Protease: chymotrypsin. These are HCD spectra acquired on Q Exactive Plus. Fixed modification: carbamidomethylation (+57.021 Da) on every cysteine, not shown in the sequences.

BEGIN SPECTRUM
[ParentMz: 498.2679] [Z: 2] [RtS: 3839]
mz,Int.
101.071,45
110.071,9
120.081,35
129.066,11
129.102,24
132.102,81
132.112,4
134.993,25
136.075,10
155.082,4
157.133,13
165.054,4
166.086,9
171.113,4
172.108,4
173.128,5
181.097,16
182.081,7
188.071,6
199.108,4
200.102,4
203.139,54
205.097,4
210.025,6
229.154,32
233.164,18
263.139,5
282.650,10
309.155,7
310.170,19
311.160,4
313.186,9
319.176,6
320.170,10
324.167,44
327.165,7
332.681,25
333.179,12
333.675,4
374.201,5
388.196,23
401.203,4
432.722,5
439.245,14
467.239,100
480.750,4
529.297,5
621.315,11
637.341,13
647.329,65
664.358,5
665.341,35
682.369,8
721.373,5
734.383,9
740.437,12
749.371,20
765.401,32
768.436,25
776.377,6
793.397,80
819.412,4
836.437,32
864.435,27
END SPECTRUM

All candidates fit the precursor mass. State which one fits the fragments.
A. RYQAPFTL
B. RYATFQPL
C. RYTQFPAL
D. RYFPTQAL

D (RYFPTQAL).

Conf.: 0.99
Ions assigned: 132.102 -> y_1; 203.139 -> y_2; 529.297 -> y_5; 320.170 -> b_2; 467.239 -> b_3; 282.650 -> b_4^2+; 665.341 -> b_5; 793.397 -> b_6; 864.435 -> b_7; 432.722 -> b_7^2+; 313.186 -> y_3-H2O; 647.329 -> b_5-H2O; 324.167 -> b_5-H2O^2+; 776.377 -> b_6-NH3; 388.196 -> b_6-H2O^2+; 439.245 -> a_3; 637.341 -> a_5; 765.401 -> a_6; 836.437 -> a_7; 171.113 -> int. PT-CO; 172.108 -> int. QA-CO; 181.097 -> int. PT-H2O; 199.108 -> int. PT; 200.102 -> int. QA; 309.155 -> int. PTQ-H2O; 327.165 -> int. PTQ; 101.071 -> imm(Q); 120.081 -> imm(F); 136.075 -> imm(Y)